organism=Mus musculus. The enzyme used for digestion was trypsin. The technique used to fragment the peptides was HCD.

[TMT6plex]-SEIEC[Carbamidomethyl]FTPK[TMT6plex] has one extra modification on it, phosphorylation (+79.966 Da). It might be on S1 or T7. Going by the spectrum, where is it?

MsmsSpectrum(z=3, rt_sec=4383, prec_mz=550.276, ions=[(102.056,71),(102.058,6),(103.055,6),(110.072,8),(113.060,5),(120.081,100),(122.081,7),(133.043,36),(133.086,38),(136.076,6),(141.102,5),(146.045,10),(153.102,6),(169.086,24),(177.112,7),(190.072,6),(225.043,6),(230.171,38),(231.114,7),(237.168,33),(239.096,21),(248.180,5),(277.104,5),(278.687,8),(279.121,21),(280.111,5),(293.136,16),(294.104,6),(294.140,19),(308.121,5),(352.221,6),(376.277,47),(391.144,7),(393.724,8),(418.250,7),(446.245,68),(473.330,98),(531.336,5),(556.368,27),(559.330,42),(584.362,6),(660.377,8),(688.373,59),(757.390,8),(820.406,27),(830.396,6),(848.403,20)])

The position is T7, as in [TMT6plex]-SEIEC[Carbamidomethyl]FT[Phospho]PK[TMT6plex]. T7 accounts for b2 at 446.245, b3 at 559.330 and b4 at 688.373, which S1 cannot do.

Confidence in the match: confident
Identified fragments: {"102.056": "immonium E", "120.081": "immonium F", "133.043": "immonium C(cam)", "230.171": "intact tag", "237.168": "y2²⁺", "278.687": "y3-H3PO4²⁺", "352.221": "y4-H3PO4²⁺", "376.277": "y1", "418.250": "a2", "446.245": "b2", "473.330": "y2", "531.336": "a3", "556.368": "y3-H3PO4", "559.330": "b3", "660.377": "a4", "688.373": "b4", "820.406": "a5", "830.396": "b5-H2O", "848.403": "b5"}